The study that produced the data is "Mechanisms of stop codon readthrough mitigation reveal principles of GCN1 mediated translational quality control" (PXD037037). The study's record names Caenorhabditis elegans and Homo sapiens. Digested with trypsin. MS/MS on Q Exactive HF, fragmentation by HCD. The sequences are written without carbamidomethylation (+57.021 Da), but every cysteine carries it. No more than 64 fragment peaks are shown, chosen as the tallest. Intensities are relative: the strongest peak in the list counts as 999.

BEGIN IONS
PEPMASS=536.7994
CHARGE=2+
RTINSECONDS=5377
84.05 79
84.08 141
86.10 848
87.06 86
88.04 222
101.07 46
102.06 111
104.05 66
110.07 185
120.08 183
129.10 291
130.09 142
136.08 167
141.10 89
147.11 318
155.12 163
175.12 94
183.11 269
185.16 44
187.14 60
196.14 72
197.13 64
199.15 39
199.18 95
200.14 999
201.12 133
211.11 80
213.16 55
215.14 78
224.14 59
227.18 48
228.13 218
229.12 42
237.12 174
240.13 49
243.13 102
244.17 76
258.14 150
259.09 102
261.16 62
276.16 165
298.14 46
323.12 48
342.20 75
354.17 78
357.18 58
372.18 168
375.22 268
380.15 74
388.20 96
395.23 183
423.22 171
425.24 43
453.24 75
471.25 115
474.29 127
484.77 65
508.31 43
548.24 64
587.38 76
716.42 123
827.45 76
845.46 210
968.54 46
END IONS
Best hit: NLEELVVEK (confidence 99%)
Modifications: none
Precursor mass error: +2.8 ppm
Explained intensity: 64%
Bonds covered: 7 of 8
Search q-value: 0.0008
Source protein: TPR_REGION domain-containing protein (ttc-17, Q22554)
Location: 414-422
Protein's organism: Caenorhabditis elegans
Residues whose order the peaks leave open: N1-L2
Fragment matches: 84.05 = Imm-E-H2O, 84.08 = Imm-K-NH3, 86.10 = Imm-L/I, 87.06 = a(1), 102.06 = Imm-E, 129.10 = y(1)-H2O, 130.09 = y(1)-NH3, 147.11 = y(1), 185.16 = internal LV-CO, 199.15 = internal VV, 200.14 = a(2), 201.12 = internal VE-CO, 211.11 = b(2)-NH3, 213.16 = internal LV, 215.14 = internal LE-CO, 228.13 = b(2), 229.12 = internal VE, 243.13 = internal LE, 258.14 = y(2)-H2O, 259.09 = internal EE, 276.16 = y(2), 342.20 = internal ELV, 354.17 = internal LEE-H2O, 357.18 = b(3), 372.18 = internal LEE, 375.22 = y(3), 471.25 = internal EELV, 474.29 = y(4), 587.38 = y(5), 716.42 = y(6), 827.45 = y(7)-H2O, 845.46 = y(7)